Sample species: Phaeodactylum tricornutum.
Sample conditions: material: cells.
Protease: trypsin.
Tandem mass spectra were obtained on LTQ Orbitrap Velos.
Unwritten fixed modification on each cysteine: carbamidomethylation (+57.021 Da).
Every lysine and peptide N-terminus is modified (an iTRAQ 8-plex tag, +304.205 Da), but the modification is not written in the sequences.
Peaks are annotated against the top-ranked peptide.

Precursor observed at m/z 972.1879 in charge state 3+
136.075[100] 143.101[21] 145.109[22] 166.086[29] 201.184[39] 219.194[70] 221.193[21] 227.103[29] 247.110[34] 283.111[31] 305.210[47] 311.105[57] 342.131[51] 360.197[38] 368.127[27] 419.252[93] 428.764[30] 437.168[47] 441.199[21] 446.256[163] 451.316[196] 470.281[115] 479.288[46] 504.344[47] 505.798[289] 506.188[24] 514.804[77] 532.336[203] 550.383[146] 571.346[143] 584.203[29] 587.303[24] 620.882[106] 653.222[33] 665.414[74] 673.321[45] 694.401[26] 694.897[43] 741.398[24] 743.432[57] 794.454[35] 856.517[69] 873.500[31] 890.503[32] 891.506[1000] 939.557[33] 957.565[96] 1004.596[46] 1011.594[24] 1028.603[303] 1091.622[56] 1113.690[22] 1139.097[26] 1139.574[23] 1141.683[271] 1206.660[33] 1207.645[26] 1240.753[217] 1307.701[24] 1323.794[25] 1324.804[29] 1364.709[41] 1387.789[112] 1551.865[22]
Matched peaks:
| m/z | ion |
|---|---|
| 451.316 | y1 +K |
| 550.383 | y2 +V |
| 665.414 | y3 +D |
| 794.454 | y4 +E |
| 891.506 | y5 +P |
| 446.256 | y5^2 |
| 1004.596 | y6 +I |
| 1091.622 | y7 +S |
| 1206.660 | y8 +D |
| 1307.701 | y9 +T |
| 1364.709 | y10 +G |
| 419.252 | b1 +N |
| 532.336 | b2 +L |
| 743.432 | b4 +PN |
| 856.517 | b5 +L |
| 957.565 | b6 +T |
| 1028.603 | b7 +A |
| 1141.683 | b8 +L |
| 1240.753 | b9 +V |
| 1387.789 | b10 +M[Oxidation] |
| 873.500 | y5-H2O |
| 939.557 | b6-H2O |
| 1323.794 | b10-CH4SO |
| 504.344 | a2 |
| 1113.690 | a8 |
| 227.103 | int(PE) |
| 247.110 | int(VM[Oxidation]) |
| 283.111 | int(M[Oxidation]Y-CO) |
| 311.105 | int(M[Oxidation]Y) |
| 342.131 | int(PED) |
| 360.197 | int(LVM[Oxidation]) |
| 368.127 | int(M[Oxidation]YG) |
| 437.168 | int(YGTD) |
| 441.199 | int(PEDV) |
| 136.075 | Imm-Y |
| 305.210 | intact tag |
| 1324.804 | b10-CH4SO 13C |
Rank 1: NLPNLTALVM[Oxidation]YGTDSIPEDVK [secure]
Monoisotopic mass: 2913.5619 Da; Bond coverage: 19 of 20; Protein's organism: Phaeodactylum tricornutum